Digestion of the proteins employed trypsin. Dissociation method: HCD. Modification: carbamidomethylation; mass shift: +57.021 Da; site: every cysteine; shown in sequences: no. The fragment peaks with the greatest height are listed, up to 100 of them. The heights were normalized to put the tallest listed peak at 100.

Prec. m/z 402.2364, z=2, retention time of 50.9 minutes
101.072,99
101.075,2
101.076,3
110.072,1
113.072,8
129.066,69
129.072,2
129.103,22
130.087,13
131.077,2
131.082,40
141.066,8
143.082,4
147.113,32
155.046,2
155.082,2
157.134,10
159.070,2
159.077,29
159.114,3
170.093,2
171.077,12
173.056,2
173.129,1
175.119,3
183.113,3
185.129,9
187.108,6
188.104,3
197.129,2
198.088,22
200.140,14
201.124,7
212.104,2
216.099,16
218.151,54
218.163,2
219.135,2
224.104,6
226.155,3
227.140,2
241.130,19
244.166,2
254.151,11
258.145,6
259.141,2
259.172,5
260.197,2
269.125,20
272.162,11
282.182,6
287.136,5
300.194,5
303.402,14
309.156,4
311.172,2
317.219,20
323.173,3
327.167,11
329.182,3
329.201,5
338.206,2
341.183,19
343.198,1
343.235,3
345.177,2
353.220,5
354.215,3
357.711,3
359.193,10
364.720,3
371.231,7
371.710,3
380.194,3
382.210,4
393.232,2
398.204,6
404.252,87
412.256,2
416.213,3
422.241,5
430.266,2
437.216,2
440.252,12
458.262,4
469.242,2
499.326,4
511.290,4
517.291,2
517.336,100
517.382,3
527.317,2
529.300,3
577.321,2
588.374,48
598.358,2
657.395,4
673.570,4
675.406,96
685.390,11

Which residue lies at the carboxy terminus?
K = lysine.

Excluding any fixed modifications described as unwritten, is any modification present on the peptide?
Nope.

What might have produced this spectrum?
#1 GASAISVAK: 99%

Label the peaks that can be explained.
101.072 a2, 129.066 b2, 129.103 y1-H2O, 130.087 y1-NH3, 131.082 AS-CO internal, 141.066 AS-H2O internal, 147.113 y1, 157.134 AI-CO internal, 159.077 AS internal, 159.114 SV-CO internal, 185.129 AI internal, 187.108 SV internal, 188.104 a3, 198.088 b3-H2O, 200.140 y2-H2O, 201.124 y2-NH3, 216.099 b3, 218.151 y2, 254.151 SAI-H2O internal, 258.145 SVA internal, 259.141 a4, 259.172 y5 2+, 269.125 b4-H2O, 272.162 SAI internal, 287.136 b4, 300.194 y3-NH3, 317.219 y3, 329.201 y7-H2O 2+, 338.206 y7 2+, 343.198 ASAI internal, 359.193 SAIS internal, 364.720 y8-H2O 2+, 371.231 AISV internal, 382.210 b5-H2O, 393.232 prec-H2O 2+, 404.252 y4, 469.242 b6-H2O, 499.326 y5-H2O, 517.336 y5, 588.374 y6, 657.395 y7-H2O, 675.406 y7

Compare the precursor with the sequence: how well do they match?
+4.2 ppm, based on a calculated m/z of 402.2347.

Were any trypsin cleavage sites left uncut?
No missed cleavages.

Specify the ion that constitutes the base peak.
The signal at m/z 517.336 is annotated y5: the last 5 residues (ISVAK), charge 1+.